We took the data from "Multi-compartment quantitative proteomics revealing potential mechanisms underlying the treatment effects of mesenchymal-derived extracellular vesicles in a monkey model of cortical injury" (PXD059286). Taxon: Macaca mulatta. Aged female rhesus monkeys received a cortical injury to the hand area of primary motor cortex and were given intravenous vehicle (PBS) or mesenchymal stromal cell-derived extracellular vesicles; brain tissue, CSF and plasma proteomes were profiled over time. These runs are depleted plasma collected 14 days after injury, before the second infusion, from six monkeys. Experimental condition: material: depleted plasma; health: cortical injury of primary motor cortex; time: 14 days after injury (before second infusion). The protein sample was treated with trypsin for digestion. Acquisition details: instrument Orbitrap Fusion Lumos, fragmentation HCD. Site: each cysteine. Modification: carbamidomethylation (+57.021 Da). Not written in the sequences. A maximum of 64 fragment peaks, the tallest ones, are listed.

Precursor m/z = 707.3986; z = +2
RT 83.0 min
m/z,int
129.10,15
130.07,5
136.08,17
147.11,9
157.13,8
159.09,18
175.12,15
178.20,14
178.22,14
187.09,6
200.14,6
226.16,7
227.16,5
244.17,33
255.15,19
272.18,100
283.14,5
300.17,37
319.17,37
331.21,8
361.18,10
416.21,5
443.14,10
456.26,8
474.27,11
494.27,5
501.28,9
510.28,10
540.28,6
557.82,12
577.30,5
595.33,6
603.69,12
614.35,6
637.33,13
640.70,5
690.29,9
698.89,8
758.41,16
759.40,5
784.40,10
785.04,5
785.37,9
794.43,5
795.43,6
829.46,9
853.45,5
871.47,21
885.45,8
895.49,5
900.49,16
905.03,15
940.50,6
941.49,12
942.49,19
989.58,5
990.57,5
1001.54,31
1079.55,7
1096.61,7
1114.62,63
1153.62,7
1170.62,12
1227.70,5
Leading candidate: WILTAAHTLYPK
ID confidence: 50%
Not ruled out: WILTAAHTIYPK 50%
Assigned peaks under the best match: a2 at 272.18; y10 at 1114.62; b2 at 300.17; y2 at 244.17; y9 at 1001.54; immonium W at 159.09; immonium Y at 136.08; y6 at 758.41; y8 at 900.49; y1-18 at 129.10; y10^2+ at 557.82; b10 at 1170.62; y9^2+ at 501.28; y1 at 147.11; y7 at 829.46; prec-17^2+ at 698.89; y2-18 at 226.16; y10-18 at 1096.61; y11^2+ at 614.35; y11 at 1227.70